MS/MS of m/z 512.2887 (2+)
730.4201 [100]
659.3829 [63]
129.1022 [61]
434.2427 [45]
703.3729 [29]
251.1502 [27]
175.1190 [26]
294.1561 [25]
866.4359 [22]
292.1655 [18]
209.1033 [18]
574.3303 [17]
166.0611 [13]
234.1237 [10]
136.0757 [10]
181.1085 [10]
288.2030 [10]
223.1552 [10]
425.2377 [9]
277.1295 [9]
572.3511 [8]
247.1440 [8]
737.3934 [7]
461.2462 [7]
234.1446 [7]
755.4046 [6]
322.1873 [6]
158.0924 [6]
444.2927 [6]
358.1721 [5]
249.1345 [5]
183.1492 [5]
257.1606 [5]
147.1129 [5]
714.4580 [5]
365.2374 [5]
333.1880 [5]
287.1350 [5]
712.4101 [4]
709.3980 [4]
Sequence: (+43.01)-IHASQAVVR (high)
Elemental formula: C43H74N16O13 | Theoretical neutral mass: 1022.5621 Da | Mass error: +0.7 ppm | Share of listed intensity explained: 60% | Backbone bonds with an ion: 6 of 8 | Protein: Cell adhesion molecule 4 (CADM4, Q8NFZ8) | Location: 228-236 | Organism: Homo sapiens | Order not shown by the fragments: A6-V8
Identified fragments:
175.12 y(1) +R
444.29 y(4) +AVV
572.35 y(5) +Q
659.38 y(6) +S
730.42 y(7) +A
434.24 y(8) 2+ +H
294.16 b(2) +(+43.01)-IH
158.09 y(1)-NH3
257.16 y(2)-NH3
712.41 y(7)-H2O
129.10 a(1)
181.11 HA-CO internal
209.10 HA internal
287.14 ASQ internal
358.17 ASQA internal

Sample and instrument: The sample material stems from Homo sapiens. Protein cleavage by trypsin. Note that fragmentation was by HCD.